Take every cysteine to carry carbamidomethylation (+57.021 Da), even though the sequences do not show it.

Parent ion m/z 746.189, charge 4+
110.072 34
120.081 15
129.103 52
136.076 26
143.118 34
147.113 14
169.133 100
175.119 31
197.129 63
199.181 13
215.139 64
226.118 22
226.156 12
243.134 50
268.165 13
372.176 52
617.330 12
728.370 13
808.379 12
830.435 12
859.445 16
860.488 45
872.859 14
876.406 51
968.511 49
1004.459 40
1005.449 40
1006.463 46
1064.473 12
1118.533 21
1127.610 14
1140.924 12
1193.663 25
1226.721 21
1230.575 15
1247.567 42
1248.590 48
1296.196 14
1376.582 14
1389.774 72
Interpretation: AVPVPVDRPVPVPVAVPVPKPYPVHVEK
Posterior probability: 0.60
Alternatives: nothing close
Fragment annotation:
mz,ion
147.11,y1
968.51,y8
1193.66,y10
1389.77,y12
268.17,b3
1226.72,b12
129.10,y1-H2O
143.12,a2
110.07,H immonium
136.08,Y immonium

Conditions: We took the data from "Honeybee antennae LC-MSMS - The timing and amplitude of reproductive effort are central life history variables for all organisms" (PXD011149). Sample: Apis mellifera. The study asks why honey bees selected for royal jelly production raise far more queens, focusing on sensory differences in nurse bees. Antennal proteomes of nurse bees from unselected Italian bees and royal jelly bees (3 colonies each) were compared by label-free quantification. Digestion was done with trypsin. Spectrometer: Q Exactive.